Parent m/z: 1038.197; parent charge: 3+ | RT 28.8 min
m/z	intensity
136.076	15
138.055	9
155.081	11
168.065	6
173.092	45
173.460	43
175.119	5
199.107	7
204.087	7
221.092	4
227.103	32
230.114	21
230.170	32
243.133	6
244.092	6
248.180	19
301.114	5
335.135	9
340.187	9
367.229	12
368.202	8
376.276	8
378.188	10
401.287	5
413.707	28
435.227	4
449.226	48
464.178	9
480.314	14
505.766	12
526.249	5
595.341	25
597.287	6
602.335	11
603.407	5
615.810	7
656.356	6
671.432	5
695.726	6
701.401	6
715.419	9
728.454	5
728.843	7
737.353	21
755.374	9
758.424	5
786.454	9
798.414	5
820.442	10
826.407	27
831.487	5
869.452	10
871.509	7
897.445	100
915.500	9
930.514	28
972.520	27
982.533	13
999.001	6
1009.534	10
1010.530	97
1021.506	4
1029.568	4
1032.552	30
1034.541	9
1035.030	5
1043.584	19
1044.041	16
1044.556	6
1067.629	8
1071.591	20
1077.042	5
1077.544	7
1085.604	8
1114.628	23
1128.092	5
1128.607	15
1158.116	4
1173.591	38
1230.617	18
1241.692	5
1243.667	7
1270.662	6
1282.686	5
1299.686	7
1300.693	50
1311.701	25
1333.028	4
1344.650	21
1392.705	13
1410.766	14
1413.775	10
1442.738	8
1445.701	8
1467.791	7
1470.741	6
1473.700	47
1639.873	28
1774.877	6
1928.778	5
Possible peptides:
* [+229.1629]-HIDC[+57.0215]AAIYGNEPEIGEALK[+229.1629]EDVGPG, probability 0.99
Theoretical neutral mass: 3111.5589 Da; Explained intensity: 70%; From protein: Aldo-keto reductase family 1 member A1 (AKR1A1, P14550); Location: 43-67; Protein's organism: Homo sapiens; Observed mass: 3111.569 Da; Termini: one end was not made by the enzyme; Order taken from the database: P12-E13, E20-D21, P24-G25
Ion assignments: 897.445 b6+, 1010.530 b7+, 1300.693 y11+, 449.226 b6++, 1473.700 b11+, 173.092 y2+, 1173.591 b8+, 230.170 cleaved tag, 227.103 internal EP, 1639.873 y14+, 930.514 y7+, 413.707 b5++, 826.407 b5+, 595.341 b3+, 1114.628 y9+, 1344.650 b10+, 230.114 y3+, 737.353 b11++, 1043.584 y8+, 1230.617 b9+, 136.076 immonium Y, 480.314 b2+, 982.533 a7+, 1392.705 b21++, 505.766 b7++, 367.229 b1+, 155.081 y2-H2O+, 602.335 internal K[+229.1629]ED, 820.442 y14++, 378.188 b4++, 869.452 a6+, 1413.775 y12+, 715.419 internal LK[+229.1629]ED, 335.135 internal YGN, 755.374 b4+, 340.187 internal PEI, 464.178 internal YGNE, 1445.701 a11+, 199.107 internal EP-CO, 728.843 b11-NH3++, 1243.667 y10+, 615.810 b9++, 701.401 internal K[+229.1629]EDV, 1470.741 b23++, 244.092 internal NE, 597.287 internal PEIGEA, 243.133 internal EI, 1270.662 b19++, 798.414 a5+, 526.249 internal PEIGE, 301.114 internal GNE, 1282.686 y11-H2O+, 671.432 internal EALK[+229.1629], 221.092 internal YG

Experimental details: Sample from Homo sapiens. Sample details: material: sperm from semen; clinical group: normal. Cleavage enzyme: trypsin. Recorded with HCD fragmentation (instrument: Orbitrap Fusion).